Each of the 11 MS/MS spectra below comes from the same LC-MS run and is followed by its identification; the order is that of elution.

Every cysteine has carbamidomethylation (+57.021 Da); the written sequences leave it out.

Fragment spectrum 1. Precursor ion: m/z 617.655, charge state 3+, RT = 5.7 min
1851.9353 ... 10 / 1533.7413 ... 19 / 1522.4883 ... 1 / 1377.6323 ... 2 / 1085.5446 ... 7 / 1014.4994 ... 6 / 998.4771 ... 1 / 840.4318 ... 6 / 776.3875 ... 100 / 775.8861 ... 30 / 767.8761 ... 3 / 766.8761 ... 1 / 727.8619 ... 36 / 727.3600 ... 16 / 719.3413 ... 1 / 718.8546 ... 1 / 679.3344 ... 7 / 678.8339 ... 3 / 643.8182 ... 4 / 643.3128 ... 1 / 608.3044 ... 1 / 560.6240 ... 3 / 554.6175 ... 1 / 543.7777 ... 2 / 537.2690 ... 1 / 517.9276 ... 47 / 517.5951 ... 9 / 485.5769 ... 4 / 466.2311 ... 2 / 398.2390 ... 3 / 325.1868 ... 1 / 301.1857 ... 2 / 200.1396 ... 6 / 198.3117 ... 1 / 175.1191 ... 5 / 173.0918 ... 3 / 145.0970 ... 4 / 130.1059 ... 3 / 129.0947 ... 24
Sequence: TAKPPAAEAPSGPSGSNRR, probability 90%
Cleavages seen: 8 of 18; Taxon: Sordaria macrospora
Fragment matches:
- y1, 175.1191
- y10, 1014.4994
- y11, 1085.5446
- y13++, 643.3128
- y14++, 678.8339
- y15++, 727.3600
- y16++, 775.8861
- y16+++, 517.5951
- b2, 173.0918
- b3, 301.1857
- b4, 398.2390
- y16-NH3, 1533.7413
- y16-H2O++, 766.8761
- a2, 145.0970
- internal PPAAE, 466.2311
- internal PPAAEA, 537.2690

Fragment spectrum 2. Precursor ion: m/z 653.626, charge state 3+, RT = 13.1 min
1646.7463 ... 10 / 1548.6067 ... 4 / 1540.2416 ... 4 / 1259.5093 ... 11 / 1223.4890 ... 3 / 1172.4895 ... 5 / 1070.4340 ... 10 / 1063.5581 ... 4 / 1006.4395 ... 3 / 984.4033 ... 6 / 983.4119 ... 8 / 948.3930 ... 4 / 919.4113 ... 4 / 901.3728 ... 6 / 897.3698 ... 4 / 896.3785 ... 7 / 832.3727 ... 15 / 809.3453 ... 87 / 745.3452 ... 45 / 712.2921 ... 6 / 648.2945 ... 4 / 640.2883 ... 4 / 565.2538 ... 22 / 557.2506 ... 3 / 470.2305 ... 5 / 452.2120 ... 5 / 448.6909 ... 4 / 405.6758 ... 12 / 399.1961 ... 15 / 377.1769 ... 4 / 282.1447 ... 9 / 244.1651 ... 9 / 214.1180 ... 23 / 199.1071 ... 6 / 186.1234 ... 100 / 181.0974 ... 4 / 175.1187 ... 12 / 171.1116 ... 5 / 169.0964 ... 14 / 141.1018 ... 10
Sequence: NVPTTSTSTSSSPM[+15.9949]STSDR, probability 99%
Cleavages seen: 9 of 18; Taxon: Sordaria macrospora
Fragment matches:
- y1, 175.1187
- y3, 377.1769
- y5, 565.2538
- y6, 712.2921
- y7, 809.3453
- y8, 896.3785
- y8++, 448.6909
- y9, 983.4119
- y10, 1070.4340
- b2, 214.1180
- y6-CH4SO, 648.2945
- y7-CH4SO, 745.3452
- y8-CH4SO, 832.3727
- y9-CH4SO, 919.4113
- y10-CH4SO, 1006.4395
- a2, 186.1234
- internal PT-CO, 171.1116
- internal PT-H2O, 181.0974
- internal PT, 199.1071

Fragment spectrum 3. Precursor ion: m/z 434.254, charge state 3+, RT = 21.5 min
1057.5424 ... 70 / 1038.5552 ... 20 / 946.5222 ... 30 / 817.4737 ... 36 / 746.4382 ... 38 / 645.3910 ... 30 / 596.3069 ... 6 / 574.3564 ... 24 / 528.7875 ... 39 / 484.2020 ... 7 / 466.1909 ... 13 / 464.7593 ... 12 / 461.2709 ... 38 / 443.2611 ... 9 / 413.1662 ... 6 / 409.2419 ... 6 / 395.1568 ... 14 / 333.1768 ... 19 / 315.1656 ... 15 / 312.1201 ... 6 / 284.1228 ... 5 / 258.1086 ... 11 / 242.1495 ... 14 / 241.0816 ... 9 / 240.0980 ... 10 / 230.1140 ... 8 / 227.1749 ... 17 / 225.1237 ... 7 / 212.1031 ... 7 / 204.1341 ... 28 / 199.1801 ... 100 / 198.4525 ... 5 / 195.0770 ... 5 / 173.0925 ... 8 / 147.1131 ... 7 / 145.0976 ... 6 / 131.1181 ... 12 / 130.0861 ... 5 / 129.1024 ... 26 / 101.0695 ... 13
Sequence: LLQEATAIKEGK, probability 99%
Cleavages seen: 10 of 11; Taxon: Sordaria macrospora
Fragment matches:
- y1, 147.1131
- y2, 204.1341
- y3, 333.1768
- y4, 461.2709
- y5, 574.3564
- y6, 645.3910
- y7, 746.4382
- y8, 817.4737
- y8++, 409.2419
- y9, 946.5222
- b2, 227.1749
- y1-H2O, 129.1024
- y1-NH3, 130.0861
- y3-H2O, 315.1656
- y4-H2O, 443.2611
- y9-H2O++, 464.7593
- y10-NH3, 1057.5424
- y10-H2O++, 528.7875
- a2, 199.1801
- internal AT-CO, 145.0976
- internal AT, 173.0925
- internal QE-CO, 230.1140
- internal QE-H2O, 240.0980
- internal LQ, 242.1495
- internal QE, 258.1086
- Imm-Q, 101.0695

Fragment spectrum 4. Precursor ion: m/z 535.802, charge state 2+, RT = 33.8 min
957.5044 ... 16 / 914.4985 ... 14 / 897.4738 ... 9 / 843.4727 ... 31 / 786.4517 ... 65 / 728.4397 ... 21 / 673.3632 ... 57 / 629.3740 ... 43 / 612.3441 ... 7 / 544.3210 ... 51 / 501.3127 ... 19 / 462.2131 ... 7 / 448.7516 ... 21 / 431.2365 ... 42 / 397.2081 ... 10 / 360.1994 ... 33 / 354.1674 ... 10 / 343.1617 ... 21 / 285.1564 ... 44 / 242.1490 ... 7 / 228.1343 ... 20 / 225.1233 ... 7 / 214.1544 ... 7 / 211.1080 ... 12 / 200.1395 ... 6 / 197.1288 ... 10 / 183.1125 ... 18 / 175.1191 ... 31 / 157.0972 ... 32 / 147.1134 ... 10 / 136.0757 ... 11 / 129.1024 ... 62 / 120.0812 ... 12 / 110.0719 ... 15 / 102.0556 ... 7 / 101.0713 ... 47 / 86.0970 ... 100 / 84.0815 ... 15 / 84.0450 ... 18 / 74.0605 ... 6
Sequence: GVQLELAGQR, probability 99%
Cleavages seen: 7 of 9; Taxon: Sordaria macrospora
Fragment matches:
- y1, 175.1191
- y3, 360.1994
- y4, 431.2365
- y5, 544.3210
- y6, 673.3632
- y7, 786.4517
- y8, 914.4985
- b2, 157.0972
- b3, 285.1564
- y8-NH3, 897.4738
- y8-H2O++, 448.7516
- a2, 129.1024
- internal QL-CO, 214.1544
- internal QL, 242.1490
- Imm-E-H2O, 84.0450
- Imm-L/I, 86.0970
- Imm-Q, 101.0713
- Imm-E, 102.0556
Probable co-eluting peptide: LNDVQNVLR, charge 2, m/z 535.80; its peaks: b2 228.1343, b3 343.1617, y4 501.3127, y5 629.3740, y6 728.4397, y7 843.4727

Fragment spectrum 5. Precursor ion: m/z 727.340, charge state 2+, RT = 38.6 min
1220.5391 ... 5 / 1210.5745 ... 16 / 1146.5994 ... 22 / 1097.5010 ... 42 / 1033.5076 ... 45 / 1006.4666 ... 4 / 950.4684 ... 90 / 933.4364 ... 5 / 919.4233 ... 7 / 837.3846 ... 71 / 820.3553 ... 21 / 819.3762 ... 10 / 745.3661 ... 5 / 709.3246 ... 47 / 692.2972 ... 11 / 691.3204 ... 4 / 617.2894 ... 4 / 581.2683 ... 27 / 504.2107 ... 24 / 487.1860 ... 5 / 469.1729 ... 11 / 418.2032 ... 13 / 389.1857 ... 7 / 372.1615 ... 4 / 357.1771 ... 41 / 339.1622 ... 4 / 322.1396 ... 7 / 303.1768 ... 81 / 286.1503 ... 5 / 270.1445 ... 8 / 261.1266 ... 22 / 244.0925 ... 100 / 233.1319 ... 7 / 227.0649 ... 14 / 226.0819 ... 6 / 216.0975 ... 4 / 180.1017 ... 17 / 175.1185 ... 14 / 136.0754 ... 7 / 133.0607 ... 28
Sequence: DQLM[+15.9949]LQQYDQR, probability 99%
Cleavages seen: 9 of 10; Taxon: Sordaria macrospora
Fragment matches:
- y1, 175.1185
- y2, 303.1768
- y3, 418.2032
- y4, 581.2683
- y5, 709.3246
- y6, 837.3846
- y7, 950.4684
- y8, 1097.5010
- y9, 1210.5745
- b2, 244.0925
- b3, 357.1771
- b4, 504.2107
- b5, 617.2894
- y2-NH3, 286.1503
- y5-H2O, 691.3204
- y5-NH3, 692.2972
- y6-H2O, 819.3762
- y6-NH3, 820.3553
- y7-NH3, 933.4364
- y8-CH4SO, 1033.5076
- b2-H2O, 226.0819
- b2-NH3, 227.0649
- b3-H2O, 339.1622
- b4-NH3, 487.1860
- a2, 216.0975
- internal LM[+15.9949]-CO, 233.1319
- internal LM[+15.9949], 261.1266
- internal QLM[+15.9949], 389.1857
- Imm-Y, 136.0754

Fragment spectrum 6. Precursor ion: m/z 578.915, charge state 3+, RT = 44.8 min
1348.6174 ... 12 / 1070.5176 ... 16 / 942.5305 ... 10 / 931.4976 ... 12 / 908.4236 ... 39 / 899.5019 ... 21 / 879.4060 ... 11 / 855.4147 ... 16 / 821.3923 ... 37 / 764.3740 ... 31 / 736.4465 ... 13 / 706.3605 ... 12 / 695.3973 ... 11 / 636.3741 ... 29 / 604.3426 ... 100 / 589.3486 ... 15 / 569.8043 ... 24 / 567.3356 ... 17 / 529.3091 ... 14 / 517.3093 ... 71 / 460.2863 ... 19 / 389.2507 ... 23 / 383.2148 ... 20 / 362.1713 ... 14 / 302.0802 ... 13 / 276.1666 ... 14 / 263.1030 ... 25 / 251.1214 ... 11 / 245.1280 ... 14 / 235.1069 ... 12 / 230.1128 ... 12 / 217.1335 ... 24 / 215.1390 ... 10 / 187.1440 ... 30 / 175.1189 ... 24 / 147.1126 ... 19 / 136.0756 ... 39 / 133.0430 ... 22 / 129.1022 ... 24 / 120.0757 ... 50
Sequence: FDVAM[+15.9949]SCSGCSGALTR, probability 99%
Cleavages seen: 11 of 15; Taxon: Sordaria macrospora
Fragment matches:
- y1, 175.1189
- y2, 276.1666
- y3, 389.2507
- y4, 460.2863
- y5, 517.3093
- y6, 604.3426
- y7, 764.3740
- y8, 821.3923
- y9, 908.4236
- b2, 263.1030
- b3, 362.1713
- a2, 235.1069
- internal LT-CO, 187.1440
- internal LT, 215.1390
- Imm-C(cam), 133.0430
Probable co-eluting peptide: AAPFMFSQCQAIHAR, charge 3, m/z 578.94; its peaks: y3 383.2148, y5 567.3356, y6 695.3973, y9 1070.5176, y11 1348.6174

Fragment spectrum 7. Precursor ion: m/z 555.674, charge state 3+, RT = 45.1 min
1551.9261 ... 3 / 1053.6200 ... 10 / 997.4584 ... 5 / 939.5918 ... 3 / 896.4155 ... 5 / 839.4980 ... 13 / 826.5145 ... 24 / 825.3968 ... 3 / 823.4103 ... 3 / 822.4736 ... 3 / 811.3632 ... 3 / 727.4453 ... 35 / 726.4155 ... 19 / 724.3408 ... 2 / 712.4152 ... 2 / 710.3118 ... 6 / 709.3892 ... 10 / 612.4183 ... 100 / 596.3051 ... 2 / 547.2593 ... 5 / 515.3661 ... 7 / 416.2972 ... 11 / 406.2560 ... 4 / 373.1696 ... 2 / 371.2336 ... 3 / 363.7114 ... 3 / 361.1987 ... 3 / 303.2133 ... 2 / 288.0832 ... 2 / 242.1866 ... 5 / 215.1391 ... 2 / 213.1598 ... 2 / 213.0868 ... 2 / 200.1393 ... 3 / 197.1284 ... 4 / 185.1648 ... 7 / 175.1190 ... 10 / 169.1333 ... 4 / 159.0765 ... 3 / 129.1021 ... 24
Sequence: LKELQNIVDPVLKR, probability 99%
Cleavages seen: 11 of 13; Taxon: Sordaria macrospora
Fragment matches:
- y1, 175.1190
- y2, 303.2133
- y3, 416.2972
- y4, 515.3661
- y5, 612.4183
- y6, 727.4453
- y7, 826.5145
- y8, 939.5918
- y12++, 712.4152
- y13, 1551.9261
- b2, 242.1866
- b3, 371.2336
- b6, 726.4155
- b6++, 363.7114
- b7, 839.4980
- y3-NH3++, 200.1393
- b6-NH3, 709.3892
- b7-NH3, 822.4736
- internal PV-CO, 169.1333
- internal IV-CO, 185.1648
- internal PV, 197.1284
- internal DP, 213.0868
- internal IV, 213.1598

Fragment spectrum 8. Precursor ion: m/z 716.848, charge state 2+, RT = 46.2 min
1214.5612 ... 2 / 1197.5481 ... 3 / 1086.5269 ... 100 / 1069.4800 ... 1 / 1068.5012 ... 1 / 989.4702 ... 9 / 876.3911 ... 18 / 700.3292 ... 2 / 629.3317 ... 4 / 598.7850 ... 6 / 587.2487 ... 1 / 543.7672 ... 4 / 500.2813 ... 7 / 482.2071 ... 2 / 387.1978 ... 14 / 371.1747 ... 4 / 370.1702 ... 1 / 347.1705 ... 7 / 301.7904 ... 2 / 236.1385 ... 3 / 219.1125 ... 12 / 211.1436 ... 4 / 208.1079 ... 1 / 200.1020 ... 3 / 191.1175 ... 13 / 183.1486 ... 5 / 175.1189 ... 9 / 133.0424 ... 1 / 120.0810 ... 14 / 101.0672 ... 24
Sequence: FAQPLCSELPDR, probability 99%
Cleavages seen: 7 of 11; Taxon: Sordaria macrospora
Fragment matches:
- y1, 175.1189
- y3, 387.1978
- y4, 500.2813
- y7, 876.3911
- y8, 989.4702
- y9, 1086.5269
- y9++, 543.7672
- b2, 219.1125
- b3, 347.1705
- y3-NH3, 370.1702
- y10-NH3, 1197.5481
- y10-H2O++, 598.7850
- a2, 191.1175
- internal PL-CO, 183.1486
- internal AQ, 200.1020
- internal PL, 211.1436
- internal PLC, 371.1747
- internal PLCSE, 587.2487
- internal PLCSEL, 700.3292
- Imm-F, 120.0810
- Imm-C(cam), 133.0424

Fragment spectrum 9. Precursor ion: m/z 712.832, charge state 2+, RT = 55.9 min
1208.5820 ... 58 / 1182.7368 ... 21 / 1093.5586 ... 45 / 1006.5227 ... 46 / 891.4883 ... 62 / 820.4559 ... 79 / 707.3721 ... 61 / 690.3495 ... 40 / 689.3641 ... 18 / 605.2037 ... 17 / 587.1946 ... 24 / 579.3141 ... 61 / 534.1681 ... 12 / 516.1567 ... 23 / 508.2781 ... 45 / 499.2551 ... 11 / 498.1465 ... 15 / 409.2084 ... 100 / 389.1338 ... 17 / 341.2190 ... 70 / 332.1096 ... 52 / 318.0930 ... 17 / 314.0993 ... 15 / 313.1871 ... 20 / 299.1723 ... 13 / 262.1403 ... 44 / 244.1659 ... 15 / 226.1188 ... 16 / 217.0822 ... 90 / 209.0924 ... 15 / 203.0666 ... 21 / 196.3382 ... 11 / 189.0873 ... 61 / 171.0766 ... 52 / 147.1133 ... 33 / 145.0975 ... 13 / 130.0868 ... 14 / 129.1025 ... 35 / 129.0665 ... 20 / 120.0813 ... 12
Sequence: TDDSDAIQAVFDK, probability 99%
Cleavages seen: 11 of 12; Taxon: Sordaria macrospora
Fragment matches:
- y1, 147.1133
- y2, 262.1403
- y3, 409.2084
- y4, 508.2781
- y5, 579.3141
- y6, 707.3721
- y7, 820.4559
- y8, 891.4883
- y9, 1006.5227
- y10, 1093.5586
- y11, 1208.5820
- b2, 217.0822
- b3, 332.1096
- b5, 534.1681
- b6, 605.2037
- y1-H2O, 129.1025
- y1-NH3, 130.0868
- y6-H2O, 689.3641
- y6-NH3, 690.3495
- b3-H2O, 314.0993
- b5-H2O, 516.1567
- b6-H2O, 587.1946
- a2, 189.0873
- internal DS, 203.0666
- internal QAV, 299.1723
- internal AIQ, 313.1871
- internal DDS, 318.0930
- internal DSDA, 389.1338
- Imm-F, 120.0813

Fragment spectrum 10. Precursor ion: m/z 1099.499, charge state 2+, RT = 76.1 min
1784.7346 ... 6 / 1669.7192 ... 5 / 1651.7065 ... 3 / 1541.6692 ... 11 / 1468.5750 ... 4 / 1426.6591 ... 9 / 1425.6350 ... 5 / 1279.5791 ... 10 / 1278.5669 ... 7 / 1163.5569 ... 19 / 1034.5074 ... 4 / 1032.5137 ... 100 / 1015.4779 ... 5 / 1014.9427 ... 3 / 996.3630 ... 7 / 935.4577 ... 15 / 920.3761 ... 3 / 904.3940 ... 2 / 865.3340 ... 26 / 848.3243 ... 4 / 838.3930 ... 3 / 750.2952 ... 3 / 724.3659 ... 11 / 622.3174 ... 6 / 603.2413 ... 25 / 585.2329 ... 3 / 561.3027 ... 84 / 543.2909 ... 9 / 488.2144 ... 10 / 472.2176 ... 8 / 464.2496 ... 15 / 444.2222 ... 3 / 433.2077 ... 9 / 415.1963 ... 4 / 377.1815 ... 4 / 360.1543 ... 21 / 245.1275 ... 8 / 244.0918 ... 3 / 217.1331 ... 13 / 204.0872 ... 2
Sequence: GIPFDQDFDMPPNYPPGYK, probability 99%
Cleavages seen: 9 of 18; Taxon: Sordaria macrospora
Fragment matches:
- y4, 464.2496
- y5, 561.3027
- y6, 724.3659
- y7, 838.3930
- y8, 935.4577
- y9, 1032.5137
- y10, 1163.5569
- y11, 1278.5669
- y12, 1425.6350
- y9-NH3, 1015.4779
- y14-NH3, 1651.7065
- internal PF-CO, 217.1331
- internal DQ, 244.0918
- internal PF, 245.1275
- internal PFD, 360.1543
- internal YPPG, 415.1963
- internal PPNY, 472.2176
- internal PFDQ, 488.2144
- internal PFDQD, 603.2413
- y11 M+1, 1279.5791

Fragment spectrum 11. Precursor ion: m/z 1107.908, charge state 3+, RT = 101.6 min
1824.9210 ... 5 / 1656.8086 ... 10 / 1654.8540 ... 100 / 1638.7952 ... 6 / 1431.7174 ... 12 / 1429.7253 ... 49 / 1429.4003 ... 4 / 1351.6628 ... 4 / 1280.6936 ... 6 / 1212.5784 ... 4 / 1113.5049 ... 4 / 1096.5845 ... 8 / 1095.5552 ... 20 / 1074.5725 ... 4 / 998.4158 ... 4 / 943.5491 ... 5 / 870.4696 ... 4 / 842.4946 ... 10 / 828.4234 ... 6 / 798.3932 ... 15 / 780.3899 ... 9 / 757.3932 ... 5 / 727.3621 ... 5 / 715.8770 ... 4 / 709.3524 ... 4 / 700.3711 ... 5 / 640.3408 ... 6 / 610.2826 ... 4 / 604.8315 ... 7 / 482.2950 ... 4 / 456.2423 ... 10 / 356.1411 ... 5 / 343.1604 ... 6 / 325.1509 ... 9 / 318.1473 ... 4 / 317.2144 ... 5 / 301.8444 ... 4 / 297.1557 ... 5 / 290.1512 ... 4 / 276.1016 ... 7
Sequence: EGGVLGDVAPTVLAAM[+15.9949]GLPQPEEMTGQNLLVKA, probability 90%
Cleavages seen: 12 of 32; Taxon: Sordaria macrospora
Fragment matches:
- y3, 317.2144
- y8, 842.4946
- y9, 943.5491
- y10, 1074.5725
- y13, 1429.7253
- y15, 1654.8540
- y17, 1824.9210
- b4, 343.1604
- b5, 456.2423
- b8, 727.3621
- b9, 798.3932
- b12, 1095.5552
- b4-H2O, 325.1509
- b7-H2O, 610.2826
- b8-H2O, 709.3524
- b9-H2O, 780.3899
- internal AM[+15.9949]G, 276.1016
- internal M[+15.9949]GL, 318.1473
- internal PEE, 356.1411
- internal PTVLA, 482.2950

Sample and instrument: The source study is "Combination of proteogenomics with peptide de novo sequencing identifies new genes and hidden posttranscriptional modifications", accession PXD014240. The sample analysed here came from Sordaria macrospora. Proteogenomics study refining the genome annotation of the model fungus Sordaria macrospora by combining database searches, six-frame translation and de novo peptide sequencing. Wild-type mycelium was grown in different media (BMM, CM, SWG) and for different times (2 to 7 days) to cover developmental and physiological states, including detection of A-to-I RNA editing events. The sample was digested using trypsin.